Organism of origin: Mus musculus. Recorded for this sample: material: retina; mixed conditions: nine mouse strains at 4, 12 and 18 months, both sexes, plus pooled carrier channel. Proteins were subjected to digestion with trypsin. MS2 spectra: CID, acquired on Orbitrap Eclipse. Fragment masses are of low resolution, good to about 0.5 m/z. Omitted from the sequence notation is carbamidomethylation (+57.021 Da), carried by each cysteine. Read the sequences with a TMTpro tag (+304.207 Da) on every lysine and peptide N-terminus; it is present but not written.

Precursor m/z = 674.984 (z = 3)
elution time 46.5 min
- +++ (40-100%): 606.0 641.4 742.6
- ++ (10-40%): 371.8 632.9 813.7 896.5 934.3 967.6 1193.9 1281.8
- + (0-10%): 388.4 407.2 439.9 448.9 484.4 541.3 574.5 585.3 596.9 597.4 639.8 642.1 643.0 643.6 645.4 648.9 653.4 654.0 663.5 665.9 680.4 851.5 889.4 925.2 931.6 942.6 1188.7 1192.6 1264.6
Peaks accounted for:
742.6: y8
641.4: b9++
606.0: b8++
813.7: y9
371.8: y8++
1281.8: b9
896.5: b5
967.6: b6
574.5: y6
925.2: b16++
596.9: b8-H2O++
942.6: y10
645.4: y7
1192.6: b8-H2O
680.4: b3
388.4: y4
Candidate: MDESEANEAPAGEAAAR - 99%
Modifications: only the fixed ones
Formula: C75[13C]7H132N22[15N]2O33S
Matched intensity: 70%
Species: Mus musculus
Precursor neutral mass: 2021.930 Da
Residues the ladder does not order: M1-E3, S4-E5, G12-E13